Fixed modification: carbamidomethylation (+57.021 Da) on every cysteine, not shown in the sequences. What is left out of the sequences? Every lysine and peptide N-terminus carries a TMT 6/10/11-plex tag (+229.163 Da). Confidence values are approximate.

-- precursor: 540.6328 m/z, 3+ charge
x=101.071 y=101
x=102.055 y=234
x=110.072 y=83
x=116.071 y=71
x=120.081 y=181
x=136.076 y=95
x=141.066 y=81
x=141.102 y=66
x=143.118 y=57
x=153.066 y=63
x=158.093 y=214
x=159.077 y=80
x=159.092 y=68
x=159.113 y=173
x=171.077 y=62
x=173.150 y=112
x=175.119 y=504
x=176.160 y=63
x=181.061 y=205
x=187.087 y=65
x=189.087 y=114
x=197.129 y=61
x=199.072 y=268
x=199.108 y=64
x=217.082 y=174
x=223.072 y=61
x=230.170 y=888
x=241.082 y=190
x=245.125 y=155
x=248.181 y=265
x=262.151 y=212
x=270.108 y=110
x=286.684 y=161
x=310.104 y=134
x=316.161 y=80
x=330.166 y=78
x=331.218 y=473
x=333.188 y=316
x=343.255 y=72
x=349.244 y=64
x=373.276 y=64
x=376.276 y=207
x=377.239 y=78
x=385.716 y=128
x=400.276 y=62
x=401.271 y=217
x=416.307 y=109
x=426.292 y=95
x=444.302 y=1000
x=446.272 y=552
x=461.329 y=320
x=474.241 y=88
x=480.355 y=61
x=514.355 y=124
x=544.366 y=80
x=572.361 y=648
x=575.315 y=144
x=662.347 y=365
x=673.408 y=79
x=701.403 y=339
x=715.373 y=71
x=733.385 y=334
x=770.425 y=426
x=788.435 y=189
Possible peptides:
1. TLQESVASELASR [secure]
Theoretical neutral mass: 1618.8729 Da; Share of listed intensity explained: 68%; Bond coverage: 12 of 12; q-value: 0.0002
Ion assignments:
444.302	b2
230.170	cleaved tag
572.361	b3
446.272	y4
175.119	y1
331.218	b1
770.425	b5-H2O
662.347	y6
701.403	b4
733.385	y7
333.188	y3
199.072	int. ES-H2O
102.055	imm. E
158.093	y1-NH3
262.151	y2
788.435	b5
217.082	int. ES
245.125	y2-NH3
575.315	y5
189.087	int. ES-CO
416.307	a2
101.071	imm. Q
426.292	b2-H2O
141.066	int. AS-H2O
544.366	a3
159.077	int. AS
316.161	y3-NH3
673.408	a4
330.166	int. SEL
715.373	y7-H2O

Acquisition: Species of origin: Emiliania huxleyi. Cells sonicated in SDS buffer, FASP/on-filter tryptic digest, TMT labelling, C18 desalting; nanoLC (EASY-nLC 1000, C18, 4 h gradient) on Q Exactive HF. Digest: trypsin. How were the spectra acquired? On Q Exactive HF, using HCD.